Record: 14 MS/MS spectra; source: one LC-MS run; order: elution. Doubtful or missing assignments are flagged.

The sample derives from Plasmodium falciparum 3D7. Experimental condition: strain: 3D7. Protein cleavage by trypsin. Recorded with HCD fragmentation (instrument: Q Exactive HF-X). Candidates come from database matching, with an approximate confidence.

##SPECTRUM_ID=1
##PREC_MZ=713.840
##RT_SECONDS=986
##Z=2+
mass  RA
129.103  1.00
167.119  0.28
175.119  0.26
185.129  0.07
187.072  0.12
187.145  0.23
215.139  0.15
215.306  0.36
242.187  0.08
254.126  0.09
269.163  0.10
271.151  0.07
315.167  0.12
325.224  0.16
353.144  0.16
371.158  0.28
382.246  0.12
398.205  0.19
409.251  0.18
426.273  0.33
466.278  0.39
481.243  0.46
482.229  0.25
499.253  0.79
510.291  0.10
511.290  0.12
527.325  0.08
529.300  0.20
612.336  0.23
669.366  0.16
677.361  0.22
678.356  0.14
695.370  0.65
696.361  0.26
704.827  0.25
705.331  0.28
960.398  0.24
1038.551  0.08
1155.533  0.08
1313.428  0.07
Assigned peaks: none
Suggested sequence: unknown

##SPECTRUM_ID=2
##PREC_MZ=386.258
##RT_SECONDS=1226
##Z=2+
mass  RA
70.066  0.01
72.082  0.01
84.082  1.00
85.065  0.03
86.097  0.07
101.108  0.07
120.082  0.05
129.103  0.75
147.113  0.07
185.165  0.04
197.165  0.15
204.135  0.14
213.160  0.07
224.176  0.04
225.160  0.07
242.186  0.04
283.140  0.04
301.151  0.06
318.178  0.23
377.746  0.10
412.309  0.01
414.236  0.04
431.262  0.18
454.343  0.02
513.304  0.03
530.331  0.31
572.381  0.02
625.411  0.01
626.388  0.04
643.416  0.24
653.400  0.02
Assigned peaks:
147.113 y1+
318.178 y3+
530.331 y5+
643.416 y6+
242.186 b2+
454.343 b4+
625.411 b6+
129.103 y1-H2O+
301.151 y3-NH3+
513.304 y5-NH3+
626.388 y6-NH3+
224.176 b2-H2O+
225.160 b2-NH3+
101.108 a1+
377.746 p-NH3++
72.082 V immonium
84.082 K-NH3 immonium
86.097 L/I immonium
Suggested sequence: KLLVGNK, medium, 65%

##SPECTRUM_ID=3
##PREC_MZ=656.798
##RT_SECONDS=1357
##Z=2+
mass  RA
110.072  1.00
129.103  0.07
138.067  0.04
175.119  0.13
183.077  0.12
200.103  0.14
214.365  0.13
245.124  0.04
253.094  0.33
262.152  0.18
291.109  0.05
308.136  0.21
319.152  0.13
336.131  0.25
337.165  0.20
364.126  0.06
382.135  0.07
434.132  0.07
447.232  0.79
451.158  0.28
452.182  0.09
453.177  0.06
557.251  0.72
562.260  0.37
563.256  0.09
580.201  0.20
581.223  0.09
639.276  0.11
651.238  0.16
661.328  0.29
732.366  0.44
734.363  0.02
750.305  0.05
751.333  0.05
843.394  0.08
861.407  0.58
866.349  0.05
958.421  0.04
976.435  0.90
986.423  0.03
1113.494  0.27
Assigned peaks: none
Suggested sequence: unidentified

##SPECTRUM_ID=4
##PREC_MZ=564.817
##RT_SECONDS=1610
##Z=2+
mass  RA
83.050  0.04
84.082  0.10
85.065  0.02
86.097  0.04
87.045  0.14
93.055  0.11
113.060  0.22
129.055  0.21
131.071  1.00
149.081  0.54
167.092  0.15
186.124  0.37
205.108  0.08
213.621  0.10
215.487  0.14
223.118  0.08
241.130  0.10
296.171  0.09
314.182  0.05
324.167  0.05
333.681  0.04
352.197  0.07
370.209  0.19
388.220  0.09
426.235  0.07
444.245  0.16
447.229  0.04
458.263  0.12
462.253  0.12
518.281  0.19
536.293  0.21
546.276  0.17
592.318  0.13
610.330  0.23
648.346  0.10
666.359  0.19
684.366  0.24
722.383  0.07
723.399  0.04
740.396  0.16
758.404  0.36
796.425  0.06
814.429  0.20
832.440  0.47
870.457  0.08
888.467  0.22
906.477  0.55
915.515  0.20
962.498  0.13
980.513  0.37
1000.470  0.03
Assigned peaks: none
Suggested sequence: no reliable match

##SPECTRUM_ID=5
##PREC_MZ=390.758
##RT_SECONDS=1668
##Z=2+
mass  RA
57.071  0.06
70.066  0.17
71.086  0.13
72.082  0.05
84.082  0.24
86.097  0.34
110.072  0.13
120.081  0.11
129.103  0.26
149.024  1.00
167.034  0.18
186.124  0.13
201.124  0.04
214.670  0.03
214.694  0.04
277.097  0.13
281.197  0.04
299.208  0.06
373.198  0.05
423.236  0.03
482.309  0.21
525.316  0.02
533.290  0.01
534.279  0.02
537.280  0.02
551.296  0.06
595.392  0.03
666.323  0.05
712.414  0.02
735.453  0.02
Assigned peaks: none
Suggested sequence: unidentified

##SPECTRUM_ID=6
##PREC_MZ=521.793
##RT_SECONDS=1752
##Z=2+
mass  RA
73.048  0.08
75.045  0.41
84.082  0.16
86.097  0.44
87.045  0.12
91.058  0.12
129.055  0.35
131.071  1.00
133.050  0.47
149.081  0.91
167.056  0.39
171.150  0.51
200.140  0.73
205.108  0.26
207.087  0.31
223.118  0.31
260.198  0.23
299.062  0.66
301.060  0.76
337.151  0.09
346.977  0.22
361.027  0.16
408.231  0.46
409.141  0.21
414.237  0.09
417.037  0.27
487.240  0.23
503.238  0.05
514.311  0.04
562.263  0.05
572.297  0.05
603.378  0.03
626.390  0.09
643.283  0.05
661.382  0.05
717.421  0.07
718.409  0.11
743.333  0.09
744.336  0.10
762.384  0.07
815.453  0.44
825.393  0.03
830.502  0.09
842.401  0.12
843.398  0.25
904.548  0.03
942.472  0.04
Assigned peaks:
514.311 y4+
661.382 y5+
718.409 y6+
815.453 y7+
408.231 y7++
200.140 a2+
84.082 K-NH3 immonium
86.097 L/I immonium
Suggested sequence: NIPGFNRPK, medium, 75%

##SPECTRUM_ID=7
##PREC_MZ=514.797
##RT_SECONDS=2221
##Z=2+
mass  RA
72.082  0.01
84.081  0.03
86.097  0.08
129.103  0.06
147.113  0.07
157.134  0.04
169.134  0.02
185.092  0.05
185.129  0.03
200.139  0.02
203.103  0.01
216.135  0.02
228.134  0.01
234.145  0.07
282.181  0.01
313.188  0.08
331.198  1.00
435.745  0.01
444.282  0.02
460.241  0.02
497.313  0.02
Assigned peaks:
147.113 y1+
228.134 b2+
129.103 y1-H2O+
200.139 a2+
84.081 K-NH3 immonium
86.097 L/I immonium
Suggested sequence: NLAIGIYHK, very low, 30% / IQENVIPSK with an M+1 precursor, very low, 10%

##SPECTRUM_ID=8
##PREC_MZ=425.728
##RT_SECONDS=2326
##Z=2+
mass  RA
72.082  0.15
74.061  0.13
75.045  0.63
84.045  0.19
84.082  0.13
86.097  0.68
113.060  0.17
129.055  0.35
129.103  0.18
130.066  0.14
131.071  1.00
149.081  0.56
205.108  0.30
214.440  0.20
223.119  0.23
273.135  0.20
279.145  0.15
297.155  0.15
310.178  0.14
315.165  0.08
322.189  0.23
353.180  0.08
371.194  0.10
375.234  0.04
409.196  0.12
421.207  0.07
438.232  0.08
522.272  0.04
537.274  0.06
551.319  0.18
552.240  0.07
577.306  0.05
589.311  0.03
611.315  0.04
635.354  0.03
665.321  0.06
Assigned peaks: none
Suggested sequence: not identified

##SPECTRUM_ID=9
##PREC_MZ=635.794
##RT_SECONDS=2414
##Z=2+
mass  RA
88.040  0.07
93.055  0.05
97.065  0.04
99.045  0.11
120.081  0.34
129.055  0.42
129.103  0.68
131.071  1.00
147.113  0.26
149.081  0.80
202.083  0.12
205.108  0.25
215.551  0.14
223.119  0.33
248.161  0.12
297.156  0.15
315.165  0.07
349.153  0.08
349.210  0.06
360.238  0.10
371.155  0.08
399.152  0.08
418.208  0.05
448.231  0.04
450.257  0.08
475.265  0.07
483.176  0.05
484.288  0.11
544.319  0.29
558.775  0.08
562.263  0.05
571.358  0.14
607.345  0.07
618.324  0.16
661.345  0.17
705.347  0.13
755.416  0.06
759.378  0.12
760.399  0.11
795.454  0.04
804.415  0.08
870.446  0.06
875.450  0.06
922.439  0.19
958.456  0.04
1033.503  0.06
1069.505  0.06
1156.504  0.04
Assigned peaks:
418.208 y3+
759.378 y6+
922.439 y7+
1069.505 y8+
202.083 b2+
349.153 b3+
120.081 F immonium
Suggested sequence: NSFYNNLENR, medium, 70%

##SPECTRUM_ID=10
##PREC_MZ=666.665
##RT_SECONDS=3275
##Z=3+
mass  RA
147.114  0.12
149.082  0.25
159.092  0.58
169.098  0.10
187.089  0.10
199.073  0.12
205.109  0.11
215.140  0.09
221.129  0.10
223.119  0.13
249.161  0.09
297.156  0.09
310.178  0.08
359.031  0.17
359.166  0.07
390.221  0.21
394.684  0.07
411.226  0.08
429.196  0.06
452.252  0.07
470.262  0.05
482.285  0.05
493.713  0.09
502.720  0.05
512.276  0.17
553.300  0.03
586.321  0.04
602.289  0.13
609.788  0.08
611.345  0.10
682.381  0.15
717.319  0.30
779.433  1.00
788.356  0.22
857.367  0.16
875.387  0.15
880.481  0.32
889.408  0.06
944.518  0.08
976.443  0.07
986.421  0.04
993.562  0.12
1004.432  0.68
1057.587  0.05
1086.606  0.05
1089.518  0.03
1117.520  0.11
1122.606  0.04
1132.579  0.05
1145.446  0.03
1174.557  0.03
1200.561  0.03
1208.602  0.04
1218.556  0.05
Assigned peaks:
147.114 y1+
310.178 y2+
411.226 y3+
512.276 y4+
611.345 y5+
1004.432 b8+
1117.520 b9+
986.421 b8-H2O+
1089.518 a9+
Suggested sequence: M[Oxidation]FM[Oxidation]FSTNILNRVTTYK, fairly high, 85%
PTMs: oxidation on M1 and oxidation on M3
Calculated mass: 1996.9751 Da
Protein match: Uncharacterized protein (PF3D7_0719400, Q8IBQ8)
Residues: 690-705
Species: Plasmodium falciparum

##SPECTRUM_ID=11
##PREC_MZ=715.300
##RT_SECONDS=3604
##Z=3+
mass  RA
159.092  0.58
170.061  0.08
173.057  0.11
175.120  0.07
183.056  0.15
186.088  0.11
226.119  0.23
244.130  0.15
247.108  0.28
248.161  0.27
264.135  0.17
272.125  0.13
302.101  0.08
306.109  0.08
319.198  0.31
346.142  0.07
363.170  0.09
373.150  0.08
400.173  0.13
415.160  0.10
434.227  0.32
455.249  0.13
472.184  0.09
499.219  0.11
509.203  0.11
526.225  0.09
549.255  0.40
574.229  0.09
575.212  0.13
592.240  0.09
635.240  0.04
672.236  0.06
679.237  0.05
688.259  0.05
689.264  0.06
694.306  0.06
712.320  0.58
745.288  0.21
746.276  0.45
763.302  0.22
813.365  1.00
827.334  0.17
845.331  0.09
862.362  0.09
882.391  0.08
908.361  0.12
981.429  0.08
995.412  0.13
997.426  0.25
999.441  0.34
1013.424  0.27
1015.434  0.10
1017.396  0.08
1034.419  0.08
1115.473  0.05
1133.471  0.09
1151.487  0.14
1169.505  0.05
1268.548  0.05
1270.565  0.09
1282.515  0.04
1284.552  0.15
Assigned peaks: none
Suggested sequence: unidentified

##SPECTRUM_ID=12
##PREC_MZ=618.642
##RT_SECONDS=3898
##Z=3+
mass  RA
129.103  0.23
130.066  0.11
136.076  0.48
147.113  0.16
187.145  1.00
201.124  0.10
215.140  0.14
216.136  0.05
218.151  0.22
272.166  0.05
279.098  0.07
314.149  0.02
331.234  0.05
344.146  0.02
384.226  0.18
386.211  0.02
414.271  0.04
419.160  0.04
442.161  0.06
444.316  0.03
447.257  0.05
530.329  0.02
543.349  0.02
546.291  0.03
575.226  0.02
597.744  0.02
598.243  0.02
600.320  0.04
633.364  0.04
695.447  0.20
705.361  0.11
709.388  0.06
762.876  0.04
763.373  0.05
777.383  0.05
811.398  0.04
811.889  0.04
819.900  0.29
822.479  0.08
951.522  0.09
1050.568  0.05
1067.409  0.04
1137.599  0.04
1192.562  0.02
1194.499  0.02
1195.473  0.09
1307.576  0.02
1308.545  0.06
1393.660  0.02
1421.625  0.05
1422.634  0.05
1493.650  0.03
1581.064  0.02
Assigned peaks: none
Suggested sequence: no reliable match

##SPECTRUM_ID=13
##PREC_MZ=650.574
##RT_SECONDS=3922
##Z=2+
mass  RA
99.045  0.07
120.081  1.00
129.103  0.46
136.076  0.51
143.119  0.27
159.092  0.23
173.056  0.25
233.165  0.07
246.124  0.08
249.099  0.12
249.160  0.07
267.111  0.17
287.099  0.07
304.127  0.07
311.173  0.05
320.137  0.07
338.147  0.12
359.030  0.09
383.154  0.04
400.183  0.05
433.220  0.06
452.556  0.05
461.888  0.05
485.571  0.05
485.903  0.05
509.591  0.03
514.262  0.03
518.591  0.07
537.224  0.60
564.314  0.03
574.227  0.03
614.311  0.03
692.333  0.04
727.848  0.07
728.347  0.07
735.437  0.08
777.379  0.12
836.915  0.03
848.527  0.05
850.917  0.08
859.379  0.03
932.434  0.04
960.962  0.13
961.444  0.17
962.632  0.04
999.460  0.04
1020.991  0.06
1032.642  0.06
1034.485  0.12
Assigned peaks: none
Suggested sequence: unassigned

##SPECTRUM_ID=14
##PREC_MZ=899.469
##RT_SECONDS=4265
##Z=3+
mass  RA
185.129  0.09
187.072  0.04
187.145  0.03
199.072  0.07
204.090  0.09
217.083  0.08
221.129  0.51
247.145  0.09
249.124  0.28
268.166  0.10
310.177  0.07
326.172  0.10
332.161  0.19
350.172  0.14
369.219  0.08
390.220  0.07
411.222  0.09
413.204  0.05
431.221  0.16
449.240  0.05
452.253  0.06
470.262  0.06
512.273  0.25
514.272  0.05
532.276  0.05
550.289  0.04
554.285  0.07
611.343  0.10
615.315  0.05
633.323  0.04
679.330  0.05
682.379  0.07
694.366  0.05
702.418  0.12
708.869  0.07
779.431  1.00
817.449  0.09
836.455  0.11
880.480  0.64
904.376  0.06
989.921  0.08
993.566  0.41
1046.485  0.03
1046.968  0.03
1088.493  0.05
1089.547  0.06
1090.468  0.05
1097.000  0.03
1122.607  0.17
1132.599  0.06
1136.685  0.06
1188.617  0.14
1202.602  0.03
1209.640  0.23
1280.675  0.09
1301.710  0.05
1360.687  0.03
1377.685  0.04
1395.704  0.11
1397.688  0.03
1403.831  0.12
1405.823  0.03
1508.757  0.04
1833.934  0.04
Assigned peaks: none
Suggested sequence: none found